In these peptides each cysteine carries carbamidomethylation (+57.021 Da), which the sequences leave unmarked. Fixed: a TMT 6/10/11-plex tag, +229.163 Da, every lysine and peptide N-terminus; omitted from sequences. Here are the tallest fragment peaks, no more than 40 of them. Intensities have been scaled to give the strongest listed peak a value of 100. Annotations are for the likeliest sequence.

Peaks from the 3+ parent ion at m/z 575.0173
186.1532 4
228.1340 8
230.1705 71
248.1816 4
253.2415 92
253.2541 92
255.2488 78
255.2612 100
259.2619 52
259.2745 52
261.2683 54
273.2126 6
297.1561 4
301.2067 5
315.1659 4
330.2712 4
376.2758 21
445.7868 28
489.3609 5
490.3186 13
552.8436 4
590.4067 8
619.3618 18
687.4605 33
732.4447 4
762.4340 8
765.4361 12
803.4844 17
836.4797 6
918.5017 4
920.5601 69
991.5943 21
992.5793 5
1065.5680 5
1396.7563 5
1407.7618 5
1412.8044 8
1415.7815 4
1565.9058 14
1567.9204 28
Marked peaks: y1+ = 376.2758, y2+ = 490.3186, y3+ = 619.3618, y4+ = 732.4447, y5+ = 803.4844, y6+ = 918.5017, y7+ = 1065.5680, b1+ = 301.2067, b4+ = 920.5601, b5+ = 991.5943, b6++ = 552.8436, a1+ = 273.2126, cleaved tag = 230.1705
Assignment: AKFDAIENK - 99%
Modified residues: only the fixed ones
Chemical formula: C70[13C]12H134N15[15N]3O21
Error: +0.9 ppm
Share of listed intensity explained: 27%
Bonds covered: 8 of 8
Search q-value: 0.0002
Order not shown by the fragments: none

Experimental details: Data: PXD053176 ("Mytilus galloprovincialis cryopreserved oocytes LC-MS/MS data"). Sample source (organism): Mytilus galloprovincialis. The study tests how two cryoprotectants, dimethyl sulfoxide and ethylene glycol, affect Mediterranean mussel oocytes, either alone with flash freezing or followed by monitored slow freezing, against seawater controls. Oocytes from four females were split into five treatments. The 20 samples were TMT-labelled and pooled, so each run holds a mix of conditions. Enzyme used for proteolysis: trypsin. MS/MS acquired on LTQ Orbitrap Elite.